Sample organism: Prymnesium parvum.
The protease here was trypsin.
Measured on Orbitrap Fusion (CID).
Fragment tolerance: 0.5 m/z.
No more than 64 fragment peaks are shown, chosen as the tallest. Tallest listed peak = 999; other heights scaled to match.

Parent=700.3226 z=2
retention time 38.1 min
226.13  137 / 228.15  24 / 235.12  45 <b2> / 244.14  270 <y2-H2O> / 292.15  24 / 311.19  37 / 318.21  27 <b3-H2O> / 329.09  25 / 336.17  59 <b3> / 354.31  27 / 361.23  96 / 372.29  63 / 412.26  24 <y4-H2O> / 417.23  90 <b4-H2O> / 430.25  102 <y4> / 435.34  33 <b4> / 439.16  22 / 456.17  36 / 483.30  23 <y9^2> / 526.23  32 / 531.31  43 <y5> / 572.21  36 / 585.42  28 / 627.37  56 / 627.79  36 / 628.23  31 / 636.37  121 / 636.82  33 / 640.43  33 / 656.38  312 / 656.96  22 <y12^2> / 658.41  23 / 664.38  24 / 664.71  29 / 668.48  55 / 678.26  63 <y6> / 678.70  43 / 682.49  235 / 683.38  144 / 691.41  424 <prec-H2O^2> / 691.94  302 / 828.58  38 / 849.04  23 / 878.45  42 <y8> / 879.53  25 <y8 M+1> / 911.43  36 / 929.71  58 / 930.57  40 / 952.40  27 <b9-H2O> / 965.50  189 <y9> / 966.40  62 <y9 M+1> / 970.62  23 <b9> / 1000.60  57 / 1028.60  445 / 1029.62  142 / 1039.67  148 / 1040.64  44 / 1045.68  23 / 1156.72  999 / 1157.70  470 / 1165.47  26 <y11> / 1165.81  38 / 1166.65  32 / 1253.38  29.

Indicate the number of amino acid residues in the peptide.
The peptide has 13 residues.

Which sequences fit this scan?
SM[Oxidation]TVSSIM[Oxidation]TPADK
Assignment confidence: very high
Competing matches: none close

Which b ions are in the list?
b2, b3, b4 and b9.

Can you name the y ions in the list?
y4, y5, y6, y8, y9, y11 and y12.

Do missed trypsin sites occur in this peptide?
No.

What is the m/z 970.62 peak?
m/z 970.62 = b9; the first 9 residues (SMTVSSIMT), charge 1+.